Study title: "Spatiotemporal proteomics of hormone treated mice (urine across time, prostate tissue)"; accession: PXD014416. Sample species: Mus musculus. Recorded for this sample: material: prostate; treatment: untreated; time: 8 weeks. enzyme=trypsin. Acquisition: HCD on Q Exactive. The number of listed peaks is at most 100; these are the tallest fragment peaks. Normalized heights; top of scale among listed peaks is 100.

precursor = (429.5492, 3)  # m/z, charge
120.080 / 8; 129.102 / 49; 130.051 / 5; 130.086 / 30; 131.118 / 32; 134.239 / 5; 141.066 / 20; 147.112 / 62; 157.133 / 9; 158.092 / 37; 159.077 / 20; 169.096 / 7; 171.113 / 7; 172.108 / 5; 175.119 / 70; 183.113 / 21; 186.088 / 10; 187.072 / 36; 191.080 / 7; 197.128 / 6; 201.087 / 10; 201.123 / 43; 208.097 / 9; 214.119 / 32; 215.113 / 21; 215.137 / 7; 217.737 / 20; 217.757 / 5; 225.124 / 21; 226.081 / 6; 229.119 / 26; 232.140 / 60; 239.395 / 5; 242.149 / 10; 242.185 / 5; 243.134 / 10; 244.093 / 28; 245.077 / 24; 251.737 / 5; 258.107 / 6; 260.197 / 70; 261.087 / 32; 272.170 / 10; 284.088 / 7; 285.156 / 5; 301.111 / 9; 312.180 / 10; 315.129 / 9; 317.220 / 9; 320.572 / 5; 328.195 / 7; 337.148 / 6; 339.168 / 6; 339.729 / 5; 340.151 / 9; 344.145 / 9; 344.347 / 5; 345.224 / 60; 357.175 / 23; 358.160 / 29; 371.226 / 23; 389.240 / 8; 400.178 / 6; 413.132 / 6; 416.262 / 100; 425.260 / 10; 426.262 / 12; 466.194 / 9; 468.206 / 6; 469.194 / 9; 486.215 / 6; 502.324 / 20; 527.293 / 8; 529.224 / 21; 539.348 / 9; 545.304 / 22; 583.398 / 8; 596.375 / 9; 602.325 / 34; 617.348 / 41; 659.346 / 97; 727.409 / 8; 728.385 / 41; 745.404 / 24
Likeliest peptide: VNADEVGGEALGR
Probability: 99%
Modifications: none | Calculated mass: 1285.6262 Da | Mass error: -0.4 ppm | Share of listed intensity explained: 40% | Backbone bonds with an ion: 11 of 12 | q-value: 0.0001 | Neutral mass: 1285.626 Da
What each peak is:
y1 175.119
y2 232.140
y3 345.224
y4 416.262
y5 545.304
y6 602.325
y7 659.346
b2 214.119
b3 285.156
b4 400.178
b5 529.224
y1-17 158.092
y2-17 215.113
y3-17 328.195
y5-18 527.293
internal-GGE-18 226.081
internal-ALG 242.149
internal-GGE 244.093
internal-GEA 258.107
internal-NAD 301.111
internal-GGEA 315.129
internal-DEV 344.145